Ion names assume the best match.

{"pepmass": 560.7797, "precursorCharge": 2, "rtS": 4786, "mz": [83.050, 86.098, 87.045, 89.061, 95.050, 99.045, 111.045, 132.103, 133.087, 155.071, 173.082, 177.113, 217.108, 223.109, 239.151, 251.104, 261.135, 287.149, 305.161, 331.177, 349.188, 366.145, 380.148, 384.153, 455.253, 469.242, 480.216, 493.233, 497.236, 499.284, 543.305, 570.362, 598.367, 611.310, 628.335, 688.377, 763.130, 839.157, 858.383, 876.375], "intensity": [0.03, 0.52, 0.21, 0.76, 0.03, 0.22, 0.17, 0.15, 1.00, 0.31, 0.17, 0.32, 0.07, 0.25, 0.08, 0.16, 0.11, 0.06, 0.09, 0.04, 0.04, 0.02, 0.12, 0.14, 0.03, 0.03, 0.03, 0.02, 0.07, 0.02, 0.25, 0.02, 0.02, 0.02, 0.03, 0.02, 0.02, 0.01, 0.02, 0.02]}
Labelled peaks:
| m/z | ion |
|---|---|
| 86.098 | immonium L/I |
| 223.109 | a2 |
| 251.104 | b2 |
| 132.103 | y1 |
| 384.153 | PDGN internal |
| 380.148 | b3 |
| 497.236 | PDGNI internal |
| 628.335 | y6 |
| 611.310 | y6-NH3 |
| 493.233 | b4 |
| 876.375 | b8 |
Proposed peptide: SYELPDGNII (more likely than not)
Observed mass: 1119.545 Da

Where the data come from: The specimen is from Plasmodium falciparum 3D7. The study identifies proteins associated with var virulence gene regulatory elements in Plasmodium falciparum by targeting a tagged, catalytically inactive Cas9 to var promoters or introns, cross-linking, and immunoprecipitating chromatin for label-free proteomics. A non-targeted dCas9 strain served as background control, with replicate immunoprecipitations per strain. The sample: strain: 3D7. Protein cleavage by trypsin. Fragmentation by HCD; spectra measured on Q Exactive HF-X.